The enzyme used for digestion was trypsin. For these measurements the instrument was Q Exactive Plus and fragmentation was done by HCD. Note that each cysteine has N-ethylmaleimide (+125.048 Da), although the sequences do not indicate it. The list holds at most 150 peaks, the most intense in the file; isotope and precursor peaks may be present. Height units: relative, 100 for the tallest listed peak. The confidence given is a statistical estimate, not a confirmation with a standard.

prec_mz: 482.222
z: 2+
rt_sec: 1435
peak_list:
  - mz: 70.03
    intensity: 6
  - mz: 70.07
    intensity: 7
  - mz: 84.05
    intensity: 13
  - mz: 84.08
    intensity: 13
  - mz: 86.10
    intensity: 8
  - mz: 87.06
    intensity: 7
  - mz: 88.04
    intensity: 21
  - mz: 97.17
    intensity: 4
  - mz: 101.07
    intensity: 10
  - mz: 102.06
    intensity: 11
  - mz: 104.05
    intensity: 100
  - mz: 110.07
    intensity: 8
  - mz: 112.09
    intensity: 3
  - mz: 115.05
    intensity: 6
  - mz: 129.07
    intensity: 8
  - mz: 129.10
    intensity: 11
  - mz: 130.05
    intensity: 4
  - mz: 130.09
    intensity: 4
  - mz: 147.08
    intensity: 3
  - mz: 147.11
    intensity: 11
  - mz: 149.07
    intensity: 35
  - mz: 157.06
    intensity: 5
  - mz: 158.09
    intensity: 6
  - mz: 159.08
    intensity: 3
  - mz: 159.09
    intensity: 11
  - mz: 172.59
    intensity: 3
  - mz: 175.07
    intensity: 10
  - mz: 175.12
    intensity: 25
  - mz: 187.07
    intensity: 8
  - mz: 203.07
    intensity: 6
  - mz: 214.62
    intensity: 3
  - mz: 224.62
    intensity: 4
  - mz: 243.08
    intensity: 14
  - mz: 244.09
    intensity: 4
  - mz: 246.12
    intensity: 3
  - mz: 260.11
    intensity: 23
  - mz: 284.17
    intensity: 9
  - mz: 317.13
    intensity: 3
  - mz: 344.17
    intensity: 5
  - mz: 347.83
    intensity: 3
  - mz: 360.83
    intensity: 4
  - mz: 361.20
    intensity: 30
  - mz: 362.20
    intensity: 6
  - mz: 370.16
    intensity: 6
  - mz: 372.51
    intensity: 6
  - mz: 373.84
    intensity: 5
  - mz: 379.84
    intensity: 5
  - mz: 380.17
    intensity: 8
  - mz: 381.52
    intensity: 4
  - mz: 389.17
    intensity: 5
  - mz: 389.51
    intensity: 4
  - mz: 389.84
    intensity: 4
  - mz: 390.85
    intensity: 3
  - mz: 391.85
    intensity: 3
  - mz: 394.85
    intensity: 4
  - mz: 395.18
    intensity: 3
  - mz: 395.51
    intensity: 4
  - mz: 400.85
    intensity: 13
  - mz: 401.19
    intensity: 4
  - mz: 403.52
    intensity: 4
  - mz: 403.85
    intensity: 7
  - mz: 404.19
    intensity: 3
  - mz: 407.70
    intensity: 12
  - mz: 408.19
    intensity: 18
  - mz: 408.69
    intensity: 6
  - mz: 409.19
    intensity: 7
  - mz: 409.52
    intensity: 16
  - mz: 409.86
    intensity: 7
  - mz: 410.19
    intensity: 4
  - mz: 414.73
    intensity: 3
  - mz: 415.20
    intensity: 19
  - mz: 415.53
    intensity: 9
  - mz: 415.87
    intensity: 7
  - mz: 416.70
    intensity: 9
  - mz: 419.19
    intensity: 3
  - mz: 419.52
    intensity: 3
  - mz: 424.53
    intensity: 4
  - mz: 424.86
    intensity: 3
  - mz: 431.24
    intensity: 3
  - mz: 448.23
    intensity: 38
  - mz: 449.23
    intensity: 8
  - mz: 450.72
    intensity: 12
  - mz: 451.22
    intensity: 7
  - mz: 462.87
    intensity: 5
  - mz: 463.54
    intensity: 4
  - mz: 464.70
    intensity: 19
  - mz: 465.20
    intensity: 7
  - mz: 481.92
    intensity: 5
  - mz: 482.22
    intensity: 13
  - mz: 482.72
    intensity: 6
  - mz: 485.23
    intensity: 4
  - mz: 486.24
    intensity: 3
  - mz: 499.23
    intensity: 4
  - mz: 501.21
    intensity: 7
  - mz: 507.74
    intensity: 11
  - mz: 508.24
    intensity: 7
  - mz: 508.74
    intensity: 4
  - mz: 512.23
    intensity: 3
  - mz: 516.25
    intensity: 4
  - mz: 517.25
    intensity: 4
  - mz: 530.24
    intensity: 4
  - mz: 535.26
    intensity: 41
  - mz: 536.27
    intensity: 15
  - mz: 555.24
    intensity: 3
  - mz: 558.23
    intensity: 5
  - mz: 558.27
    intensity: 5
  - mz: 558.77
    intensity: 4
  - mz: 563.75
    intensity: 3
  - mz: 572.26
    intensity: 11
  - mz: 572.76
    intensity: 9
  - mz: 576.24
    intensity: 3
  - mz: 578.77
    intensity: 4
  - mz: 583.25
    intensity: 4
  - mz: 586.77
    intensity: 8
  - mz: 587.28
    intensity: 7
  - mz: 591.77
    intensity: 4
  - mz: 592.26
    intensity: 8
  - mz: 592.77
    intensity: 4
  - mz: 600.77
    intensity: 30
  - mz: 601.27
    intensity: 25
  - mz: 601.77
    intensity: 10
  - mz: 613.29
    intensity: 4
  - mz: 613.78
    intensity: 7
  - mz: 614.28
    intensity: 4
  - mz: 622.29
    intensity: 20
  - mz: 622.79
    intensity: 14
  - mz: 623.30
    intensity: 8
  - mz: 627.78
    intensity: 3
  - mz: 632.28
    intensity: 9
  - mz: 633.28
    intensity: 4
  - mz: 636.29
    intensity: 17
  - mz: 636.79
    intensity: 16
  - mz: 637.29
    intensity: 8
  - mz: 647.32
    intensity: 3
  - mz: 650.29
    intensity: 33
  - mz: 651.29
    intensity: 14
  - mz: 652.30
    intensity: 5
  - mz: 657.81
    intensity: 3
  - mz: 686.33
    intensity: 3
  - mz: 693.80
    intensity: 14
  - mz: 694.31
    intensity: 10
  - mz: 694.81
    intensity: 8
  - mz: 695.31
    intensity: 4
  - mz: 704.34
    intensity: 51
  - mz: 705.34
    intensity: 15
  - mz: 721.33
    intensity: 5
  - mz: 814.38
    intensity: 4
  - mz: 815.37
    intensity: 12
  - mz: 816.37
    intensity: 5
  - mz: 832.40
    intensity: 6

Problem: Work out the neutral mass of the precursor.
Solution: M = (m/z − 1.00728) × 2 = 962.429 Da.

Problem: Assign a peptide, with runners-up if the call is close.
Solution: MQGSEFHK
ID confidence: confident

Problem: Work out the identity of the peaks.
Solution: [(147.11, "y1"), (284.17, "y2"), (431.24, "y3"), (647.32, "y5"), (704.34, "y6"), (832.40, "y7"), (416.70, "y7++"), (260.11, "b2"), (317.13, "b3"), (129.10, "y1-H2O"), (130.09, "y1-NH3"), (686.33, "y6-H2O"), (814.38, "y7-H2O"), (815.37, "y7-NH3"), (407.70, "y7-H2O++"), (408.19, "y7-NH3++"), (243.08, "b2-NH3"), (482.22, "precursor++"), (501.21, "SEFH internal"), (84.05, "imm E-H2O"), (84.08, "imm K-NH3"), (101.07, "imm Q"), (102.06, "imm E"), (104.05, "imm M"), (110.07, "imm H"), (408.69, "y7-NH3++ isotope"), (482.72, "precursor++ isotope"), (705.34, "y6 isotope"), (816.37, "y7-NH3 isotope")]

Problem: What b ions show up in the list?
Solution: b2 and b3.

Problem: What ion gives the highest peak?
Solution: You are looking at imm M at m/z 104.05, which corresponds to the immonium ion of methionine.